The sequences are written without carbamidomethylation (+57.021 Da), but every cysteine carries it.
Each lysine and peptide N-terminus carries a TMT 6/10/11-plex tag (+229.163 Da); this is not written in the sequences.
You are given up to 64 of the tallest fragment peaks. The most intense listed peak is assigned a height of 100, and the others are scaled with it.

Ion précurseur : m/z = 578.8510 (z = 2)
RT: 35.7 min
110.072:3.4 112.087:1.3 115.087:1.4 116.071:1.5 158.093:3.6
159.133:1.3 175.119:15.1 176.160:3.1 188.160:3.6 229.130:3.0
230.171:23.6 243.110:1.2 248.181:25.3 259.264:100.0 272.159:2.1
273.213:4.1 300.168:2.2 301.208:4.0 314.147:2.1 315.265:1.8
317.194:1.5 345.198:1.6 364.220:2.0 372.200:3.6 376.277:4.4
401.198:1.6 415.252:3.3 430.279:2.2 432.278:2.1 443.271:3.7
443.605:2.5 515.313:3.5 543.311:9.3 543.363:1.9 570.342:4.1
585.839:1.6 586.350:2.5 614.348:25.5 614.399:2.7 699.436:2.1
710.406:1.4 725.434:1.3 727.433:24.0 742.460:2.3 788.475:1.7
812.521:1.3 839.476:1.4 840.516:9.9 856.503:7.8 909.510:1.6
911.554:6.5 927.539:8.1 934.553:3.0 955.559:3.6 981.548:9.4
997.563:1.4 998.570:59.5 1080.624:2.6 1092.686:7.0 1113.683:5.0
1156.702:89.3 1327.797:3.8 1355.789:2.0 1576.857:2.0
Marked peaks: immonium R-NH3 112.087 | y1-NH3 158.093 | y1 175.119 | y2-NH3 229.130 | intact tag 230.171 | a1 273.213 | y3-NH3 300.168 | b1 301.208 | internal-NQA 314.147 | y3 317.194 | b2 415.252 | y4 430.279 | a3 515.313 | b3 543.311 | y5 543.363 | p-NH3²⁺ 570.342 | a4 586.350 | b4 614.348 | y6 614.399 | a5 699.436 | b5-NH3 710.406 | y7-NH3 725.434 | b5 727.433 | y7 742.460 | a6 812.521 | y8-NH3 839.476 | b6 840.516 | y8 856.503 | b7 911.554 | p 1156.702
Leading candidate: ANQALLAAR, probability 99%
PTMs: only the fixed ones; Chemical formula: C47[13C]4H90N15[15N]O14; Intensity explained: 49%; Source protein: Transaldolase (tal, P19669); Residues whose order the peaks leave open: none

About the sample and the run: The sample comes from Bacillus subtilis PY79. The proteins were cleaved with trypsin. The peptides were measured on Orbitrap Fusion.